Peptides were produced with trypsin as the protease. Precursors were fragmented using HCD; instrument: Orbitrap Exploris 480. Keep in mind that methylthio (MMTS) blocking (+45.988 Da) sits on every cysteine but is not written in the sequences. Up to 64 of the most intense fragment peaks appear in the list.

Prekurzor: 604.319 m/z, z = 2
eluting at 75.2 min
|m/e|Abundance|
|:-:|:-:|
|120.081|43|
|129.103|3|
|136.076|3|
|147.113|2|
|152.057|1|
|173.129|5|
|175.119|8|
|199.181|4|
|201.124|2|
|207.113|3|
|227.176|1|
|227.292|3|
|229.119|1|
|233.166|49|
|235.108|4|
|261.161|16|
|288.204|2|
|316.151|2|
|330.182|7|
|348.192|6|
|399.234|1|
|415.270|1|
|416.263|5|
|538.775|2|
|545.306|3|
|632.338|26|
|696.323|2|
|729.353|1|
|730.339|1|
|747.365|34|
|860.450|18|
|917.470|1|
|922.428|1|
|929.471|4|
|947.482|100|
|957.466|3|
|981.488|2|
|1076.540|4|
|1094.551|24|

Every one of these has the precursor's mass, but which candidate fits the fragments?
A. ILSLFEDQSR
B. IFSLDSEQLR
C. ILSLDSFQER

It is B, IFSLDSEQLR. Matching b and y ions: 3 for A, 11 for B and 3 for C.

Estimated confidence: confident
Identified fragments: immonium F (120.081), internal SL-CO (173.129), y1 (175.119), internal SL (201.124), internal FS-CO (207.113), internal LD (229.119), a2 (233.166), internal FS (235.108), b2 (261.161), y2 (288.204), internal SLD (316.151), b3-H2O (330.182), b3 (348.192), y3-NH3 (399.234), y3 (416.263), y9-H2O²⁺ (538.775), y4 (545.306), y5 (632.338), y6-H2O (729.353), y6-NH3 (730.339), y6 (747.365), y7 (860.450), y8-H2O (929.471), y8 (947.482), y9-H2O (1076.540), y9 (1094.551)